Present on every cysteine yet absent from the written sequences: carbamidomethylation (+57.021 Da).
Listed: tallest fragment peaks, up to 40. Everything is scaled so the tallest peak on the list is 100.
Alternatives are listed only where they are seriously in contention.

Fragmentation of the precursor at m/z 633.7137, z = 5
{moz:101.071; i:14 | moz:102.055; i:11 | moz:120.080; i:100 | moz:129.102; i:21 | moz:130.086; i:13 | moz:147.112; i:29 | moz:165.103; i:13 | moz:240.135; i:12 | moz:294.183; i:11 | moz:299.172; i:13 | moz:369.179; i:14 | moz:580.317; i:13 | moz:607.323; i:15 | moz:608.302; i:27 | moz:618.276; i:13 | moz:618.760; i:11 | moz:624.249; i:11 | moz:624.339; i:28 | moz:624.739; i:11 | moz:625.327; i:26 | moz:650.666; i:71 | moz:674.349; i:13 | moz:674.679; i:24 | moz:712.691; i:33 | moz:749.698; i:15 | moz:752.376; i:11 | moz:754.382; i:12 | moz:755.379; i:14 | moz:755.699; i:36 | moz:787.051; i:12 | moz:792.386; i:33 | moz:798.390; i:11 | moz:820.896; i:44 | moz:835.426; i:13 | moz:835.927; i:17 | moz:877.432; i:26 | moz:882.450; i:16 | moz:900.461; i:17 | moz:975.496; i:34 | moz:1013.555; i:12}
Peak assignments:
mz,ion
147.11,y1 +K
752.38,y13^2
820.90,y14^2 +H
877.43,y15^2 +I
975.50,y17^2 +PV
650.67,y17^3
674.35,y18^3 +A
712.69,y19^3 +D
755.70,y20^3 +E
798.39,y21^3 +Q
625.33,b6
900.46,b8 +FQ
129.10,y1-18
130.09,y1-17
240.14,b2-17
120.08,b2-18^2
607.32,b6-18
608.30,b6-17
754.38,b7-18
755.38,b7-17
882.45,b8-18
101.07,a1
369.18,int PDGV
102.06,immonium E
674.68,y18^3 13C
Match: QKPDGVFQEDAPVIHQEMIGGLRN(+0.98)NNEK
Certainty: less likely, 30%
Runners-up: QKPDGVFQEDAPVIHQEMIGGLRNN(+0.98)NEK (less likely, 25%); QKPDGVFQEDAPVIHQEMIGGLRNNN(+0.98)EK (less likely, 20%); QKPDGVFQEDAPVIHQ(+0.98)EMIGGLRNNNEK (less likely, 20%)
The fragments leave the site open.
Observed mass: 3163.532 Da

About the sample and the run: This sample is of Homo sapiens origin. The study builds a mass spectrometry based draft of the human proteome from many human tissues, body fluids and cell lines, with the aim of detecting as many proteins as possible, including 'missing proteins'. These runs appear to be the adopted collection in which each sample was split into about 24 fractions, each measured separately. The proteins were cleaved with trypsin. For these spectra the fragmentation method was HCD.